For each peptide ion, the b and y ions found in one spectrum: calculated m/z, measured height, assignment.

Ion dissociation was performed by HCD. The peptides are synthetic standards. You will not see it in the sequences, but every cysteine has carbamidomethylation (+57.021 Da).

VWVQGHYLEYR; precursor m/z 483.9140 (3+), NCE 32
mz:175.119 int:36 "y1" | mz:286.155 int:73 "b2" | mz:338.182 int:50 "y2" | mz:385.223 int:3 "b3" | mz:440.719 int:58 "y6²⁺" |
mz:467.225 int:38 "y3" | mz:469.230 int:43 "y7²⁺" | mz:533.259 int:42 "y8²⁺" | mz:580.309 int:77 "y4" | mz:582.793 int:100 "y9²⁺" |
mz:675.833 int:32 "y10²⁺" | mz:707.362 int:1 "b6" | mz:743.372 int:96 "y5" | mz:880.431 int:24 "y6" | mz:937.453 int:95 "y7" |
mz:1065.511 int:32 "y8" | mz:1275.616 int:5 "b10"

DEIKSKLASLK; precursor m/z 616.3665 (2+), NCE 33
mz:147.113 int:93 "y1" | mz:245.077 int:100 "b2" | mz:260.197 int:31 "y2" | mz:347.229 int:20 "y3" | mz:358.161 int:15 "b3" |
mz:418.266 int:13 "y4" | mz:437.790 int:20 "y8²⁺" | mz:486.256 int:5 "b4" | mz:494.332 int:43 "y9²⁺" | mz:531.350 int:13 "y5" |
mz:543.314 int:4 "b10²⁺" | mz:558.853 int:23 "y10²⁺" | mz:573.288 int:10 "b5" | mz:659.445 int:10 "y6" | mz:746.477 int:71 "y7" |
mz:874.572 int:43 "y8" | mz:972.536 int:5 "b9" | mz:987.656 int:6 "y9" | mz:1085.620 int:5 "b10"

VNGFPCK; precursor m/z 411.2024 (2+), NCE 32
mz:147.113 int:3 "y1" | mz:214.119 int:6 "b2" | mz:271.140 int:3 "b3" | mz:307.143 int:16 "y2" | mz:404.196 int:100 "y3" |
mz:551.265 int:5 "y4" | mz:608.286 int:12 "y5" | mz:722.329 int:12 "y6"

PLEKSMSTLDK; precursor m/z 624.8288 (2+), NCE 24
mz:147.113 int:35 "y1" | mz:211.144 int:51 "b2" | mz:262.140 int:40 "y2" | mz:340.187 int:53 "b3" | mz:387.197 int:8 "b7²⁺" |
mz:468.282 int:18 "b4" | mz:519.760 int:22 "y9²⁺" | mz:551.776 int:26 "b10²⁺" | mz:563.304 int:7 "y5" | mz:576.302 int:52 "y10²⁺" |
mz:694.344 int:8 "y6" | mz:781.376 int:100 "y7" | mz:909.471 int:38 "y8" | mz:987.518 int:24 "b9" | mz:1038.514 int:91 "y9" |
mz:1102.545 int:33 "b10" | mz:1151.598 int:8 "y10"

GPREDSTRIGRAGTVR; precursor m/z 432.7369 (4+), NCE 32
mz:175.119 int:15 "y1" | mz:274.187 int:3 "y2" | mz:358.712 int:9 "y7²⁺" | mz:362.888 int:100 "y10³⁺" | mz:375.235 int:3 "y3" |
mz:391.899 int:82 "y11³⁺" | mz:409.218 int:6 "b11³⁺" | mz:415.254 int:18 "y8²⁺" | mz:430.241 int:12 "y12³⁺" | mz:432.257 int:12 "y4" |
mz:450.220 int:3 "b8²⁺" | mz:473.255 int:9 "y13³⁺" | mz:485.587 int:3 "b14³⁺" | mz:503.294 int:6 "y5" | mz:518.610 int:6 "b15³⁺" |
mz:525.289 int:3 "y14³⁺" | mz:555.252 int:24 "b5" | mz:642.284 int:21 "b6"

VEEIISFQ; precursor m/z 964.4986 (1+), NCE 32
mz:147.076 int:21 "y1" | mz:229.118 int:41 "b2" | mz:294.145 int:19 "y2" | mz:358.161 int:100 "b3" | mz:381.177 int:5 "y3" |
mz:471.245 int:36 "b4" | mz:494.261 int:5 "y4" | mz:584.329 int:2 "b5" | mz:671.361 int:2 "b6"

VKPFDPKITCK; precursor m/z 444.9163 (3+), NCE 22
mz:228.171 int:8 "b2" | mz:373.715 int:100 "y6²⁺" | mz:408.191 int:1 "y3" | mz:521.275 int:3 "y4" | mz:553.289 int:55 "y9²⁺" |
mz:587.319 int:13 "b5" | mz:746.423 int:2 "y6"